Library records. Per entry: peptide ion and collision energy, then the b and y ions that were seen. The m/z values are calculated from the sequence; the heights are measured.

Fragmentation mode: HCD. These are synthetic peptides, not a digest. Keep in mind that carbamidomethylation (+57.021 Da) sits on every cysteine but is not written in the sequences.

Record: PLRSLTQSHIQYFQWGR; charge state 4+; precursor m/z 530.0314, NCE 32
175.119:0.13 = y1
209.614:0.02 = y3++
211.144:0.04 = b2
227.642:0.02 = b4++
232.140:0.22 = y2
273.643:0.01 = y4++
284.184:0.02 = b5++
334.708:0.03 = b6++
340.858:0.03 = b9+++
347.177:0.02 = y5++
367.245:0.02 = b3
418.220:0.77 = y3
421.239:0.26 = b11+++
475.593:0.04 = b12+++
510.783:0.35 = b9++
524.616:0.02 = b13+++
546.278:0.53 = y4
549.280:0.02 = y8++
555.283:0.02 = y13+++
567.325:0.28 = b10++
631.354:1.00 = b11++
636.327:0.05 = y15+++
661.325:0.06 = y10++
674.022:0.10 = y16+++
693.347:0.12 = y5
712.886:0.62 = b12++
725.355:0.03 = y11++
775.879:0.03 = y12++
786.420:0.13 = b13++
796.468:0.03 = b7
850.449:0.04 = b14++
856.410:0.10 = y6
883.500:0.06 = b8
984.469:0.05 = y7
1020.559:0.03 = b9
1133.643:0.02 = b10

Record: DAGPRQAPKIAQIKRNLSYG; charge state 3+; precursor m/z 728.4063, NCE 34
187.071:0.15 = b2
239.103:0.25 = y2
244.093:0.04 = b3
313.156:0.04 = b6++
326.135:0.02 = y3
348.675:0.12 = b7++
397.201:0.10 = b8++
461.249:0.10 = b9++
475.775:0.02 = y8++
497.247:0.08 = b5
517.791:0.35 = b10++
539.804:0.07 = y9++
553.309:0.21 = b11++
575.322:0.13 = y10++
617.339:0.05 = b12++
625.305:0.13 = b6
631.864:0.06 = y11++
673.881:0.03 = b13++
696.342:1.00 = b7
709.363:0.18 = y6
744.438:0.04 = y13++
779.957:0.02 = y14++
793.395:0.04 = b8
815.979:0.04 = b15++
837.458:0.40 = y7
873.000:0.06 = b16++
921.490:0.40 = b9
929.542:0.05 = b17++
950.542:0.36 = y8
973.058:0.06 = b18++
1034.574:0.07 = b10
1034.592:0.07 = y19++
1078.600:0.31 = y9
1105.611:0.03 = b11
1149.637:0.44 = y10
1233.670:0.03 = b12
1262.722:0.10 = y11

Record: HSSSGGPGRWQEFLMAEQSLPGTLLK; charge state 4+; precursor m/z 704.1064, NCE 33
147.113:0.12 = y1
187.144:0.02 = y3++
225.098:0.15 = b2
260.197:0.07 = y2
314.705:0.17 = y6++
373.281:0.04 = y3
422.859:0.02 = b12+++
471.881:0.02 = b13+++
474.329:0.03 = y4
509.576:0.03 = b14+++
531.350:0.04 = y5
569.263:0.08 = b11++
628.403:1.00 = y6
633.784:0.32 = b12++
691.646:0.04 = b19+++
707.318:0.56 = b13++
741.487:0.13 = y7
763.860:0.83 = b14++
823.381:0.02 = b9
828.519:0.24 = y8
829.381:0.35 = b15++
864.899:0.26 = b16++
929.420:0.12 = b17++
956.578:0.09 = y9
993.450:0.03 = b18++
1036.966:0.04 = b19++
1085.620:0.04 = y10

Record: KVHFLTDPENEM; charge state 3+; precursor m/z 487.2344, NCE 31
150.058:1.00 = y1
228.171:0.04 = b2
279.101:0.03 = y2
313.195:0.04 = b5++
363.719:0.03 = b6++
365.230:0.21 = b3
393.144:0.03 = y3
421.232:0.53 = b7++
469.758:0.33 = b8++
512.298:0.17 = b4
534.280:0.41 = b9++
591.301:0.27 = b10++
625.382:0.19 = b5
655.822:0.13 = b11++
726.430:0.13 = b6
841.457:0.66 = b7
938.509:0.03 = b8
1067.552:0.16 = b9
1181.595:0.06 = b10

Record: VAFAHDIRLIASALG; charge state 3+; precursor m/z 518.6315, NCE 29
171.113:0.08 = b2
189.123:0.19 = y2
318.181:0.08 = b3
455.748:0.05 = b8++
512.290:0.17 = b9++
568.832:0.22 = b10++
604.351:0.37 = b11++
641.304:0.06 = b6
647.867:1.00 = b12++
683.385:0.85 = b13++
739.928:0.06 = b14++

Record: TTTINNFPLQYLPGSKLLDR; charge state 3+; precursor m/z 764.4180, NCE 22
175.119:0.06 = y1
203.103:0.18 = b2
304.150:0.11 = b3
417.234:0.12 = b4
443.261:0.14 = y8++
531.277:0.05 = b5
581.335:0.06 = y10++
645.320:0.06 = b6
750.433:0.81 = y13++
792.389:0.07 = b7
823.967:0.38 = y14++
880.988:0.33 = y15++
885.515:0.20 = y8
938.010:1.00 = y16++
994.552:0.30 = y17++
1045.076:0.51 = y18++